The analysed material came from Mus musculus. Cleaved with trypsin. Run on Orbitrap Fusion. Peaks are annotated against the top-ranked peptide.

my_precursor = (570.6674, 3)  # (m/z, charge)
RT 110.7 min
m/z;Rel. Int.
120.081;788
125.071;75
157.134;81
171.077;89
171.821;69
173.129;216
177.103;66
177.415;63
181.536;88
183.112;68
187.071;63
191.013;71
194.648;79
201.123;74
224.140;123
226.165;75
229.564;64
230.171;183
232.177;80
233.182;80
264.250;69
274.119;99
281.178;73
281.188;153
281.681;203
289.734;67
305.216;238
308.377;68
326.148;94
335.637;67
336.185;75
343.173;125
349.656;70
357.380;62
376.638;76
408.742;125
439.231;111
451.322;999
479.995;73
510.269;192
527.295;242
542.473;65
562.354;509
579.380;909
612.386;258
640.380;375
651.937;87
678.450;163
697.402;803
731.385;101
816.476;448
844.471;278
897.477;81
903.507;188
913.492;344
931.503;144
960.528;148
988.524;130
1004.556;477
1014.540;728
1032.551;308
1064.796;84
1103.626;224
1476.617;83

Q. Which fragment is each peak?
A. [(120.081, "immonium F"), (173.129, "internal-TV-28"), (183.112, "internal-TV-18"), (187.071, "b2"), (201.123, "internal-TV"), (226.165, "y1^2+"), (281.681, "y2-17^2+"), (305.216, "intact tag"), (326.148, "b3-17"), (343.173, "b3"), (439.231, "b4-17"), (451.322, "y1"), (510.269, "b5-17"), (527.295, "b5"), (562.354, "y2-17"), (579.380, "y2"), (612.386, "a6"), (640.380, "b6"), (678.450, "y3"), (697.402, "b7"), (816.476, "a8"), (844.471, "b8"), (903.507, "a9"), (913.492, "b9-18"), (931.503, "b9"), (1004.556, "a10"), (1014.540, "b10-18"), (1032.551, "b10")]

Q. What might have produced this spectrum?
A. ADRLAIGFSTVQK[TMTpro]
Chance of being right: 99%
Other candidates: -

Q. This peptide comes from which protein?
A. Neurexin-1 (Nrxn1, Q9CS84), residues 1156 to 1168.

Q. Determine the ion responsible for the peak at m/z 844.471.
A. It is b8 at m/z 844.471: the first 8 residues (ADRLAIGF), charge 1+.

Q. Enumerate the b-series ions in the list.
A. b2, b3, b5, b6, b7, b8, b9 and b10.